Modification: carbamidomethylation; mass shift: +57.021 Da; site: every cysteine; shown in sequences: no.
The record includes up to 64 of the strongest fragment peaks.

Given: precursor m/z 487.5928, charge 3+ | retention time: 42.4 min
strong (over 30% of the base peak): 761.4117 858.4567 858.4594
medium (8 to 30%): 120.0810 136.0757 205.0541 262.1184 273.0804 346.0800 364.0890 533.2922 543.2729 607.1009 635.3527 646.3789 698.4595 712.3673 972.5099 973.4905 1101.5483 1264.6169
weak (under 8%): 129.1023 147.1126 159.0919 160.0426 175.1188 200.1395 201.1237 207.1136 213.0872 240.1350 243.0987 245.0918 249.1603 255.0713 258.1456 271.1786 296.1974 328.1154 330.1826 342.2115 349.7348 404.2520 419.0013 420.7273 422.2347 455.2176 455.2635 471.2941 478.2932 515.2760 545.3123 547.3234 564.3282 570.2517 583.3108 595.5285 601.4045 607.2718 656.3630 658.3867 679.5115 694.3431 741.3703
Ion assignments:
147.1126  y1 +K
404.2520  y3 +KE
533.2922  y4 +E
646.3789  y5 +L
761.4117  y6 +D
858.4567  y7 +P
973.4905  y8 +D
262.1184  b2 +FN
129.1023  y1-H2O
258.1456  y2-H2O
515.2760  y4-H2O
420.7273  y7-H2O++
245.0918  b2-NH3
328.1154  int. DPD
455.2176  int. PDLE
583.3108  int. PDLEK
120.0810  F immonium
Putative peptide: FNILDPDLEKEK, secure
PTMs: none | Mass error: +0.5 ppm | Matched intensity: 33% | Backbone bonds with an ion: 8 of 11 | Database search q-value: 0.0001 | Organism: Chlamydomonas reinhardtii | Stretches of unproven order: F1-N2, K10-E11

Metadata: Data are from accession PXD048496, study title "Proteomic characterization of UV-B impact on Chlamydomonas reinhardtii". Material from Chlamydomonas reinhardtii was analysed. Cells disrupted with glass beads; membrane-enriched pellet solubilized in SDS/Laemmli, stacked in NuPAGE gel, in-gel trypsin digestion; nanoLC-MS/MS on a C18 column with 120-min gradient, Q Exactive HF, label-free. Experimental condition: material: cells, membrane-enriched pellet; treatment: control (UV-B blocked); time: 16 h; medium: High Salt Medium. The proteins had been digested by trypsin. The data come from Q Exactive HF.